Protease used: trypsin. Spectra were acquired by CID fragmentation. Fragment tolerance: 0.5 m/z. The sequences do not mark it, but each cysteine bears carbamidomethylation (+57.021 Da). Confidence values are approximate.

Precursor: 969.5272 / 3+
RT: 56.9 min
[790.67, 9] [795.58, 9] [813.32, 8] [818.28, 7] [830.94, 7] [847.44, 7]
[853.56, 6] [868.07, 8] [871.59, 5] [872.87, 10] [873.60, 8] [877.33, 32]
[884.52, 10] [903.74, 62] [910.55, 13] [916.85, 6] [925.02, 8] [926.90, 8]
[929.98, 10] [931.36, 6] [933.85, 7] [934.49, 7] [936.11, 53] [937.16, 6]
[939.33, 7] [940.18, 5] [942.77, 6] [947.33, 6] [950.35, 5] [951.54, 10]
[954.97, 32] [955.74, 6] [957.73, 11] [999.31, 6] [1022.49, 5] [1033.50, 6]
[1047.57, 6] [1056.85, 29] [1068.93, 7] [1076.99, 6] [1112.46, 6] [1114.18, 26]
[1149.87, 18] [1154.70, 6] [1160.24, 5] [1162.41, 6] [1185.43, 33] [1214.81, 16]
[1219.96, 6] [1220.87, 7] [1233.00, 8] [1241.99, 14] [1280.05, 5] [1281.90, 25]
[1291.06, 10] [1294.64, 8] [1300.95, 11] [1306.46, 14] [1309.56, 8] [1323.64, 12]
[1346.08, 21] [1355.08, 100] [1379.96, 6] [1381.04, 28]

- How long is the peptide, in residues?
  Residue count: 28.

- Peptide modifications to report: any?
  Nope.

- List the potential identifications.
  TPPELAADIMDRGIVLTGGGALLRNLDK, confident

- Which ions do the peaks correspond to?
  795.58 b8
877.33 y17²⁺
903.74 y26³⁺
936.11 y27³⁺
942.77 y8
954.97 b19²⁺
1056.85 y10 or y20²⁺
1114.18 y21²⁺
1149.87 y22²⁺
1154.70 b11
1185.43 y23²⁺
1214.81 y12
1241.99 y24²⁺
1306.46 y25²⁺
1323.64 b26²⁺
1346.08 y26-H2O²⁺
1355.08 y26²⁺
1381.04 b27²⁺

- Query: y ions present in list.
  y8, y12, y17, y21, y22, y23, y24, y25, y26 and y27.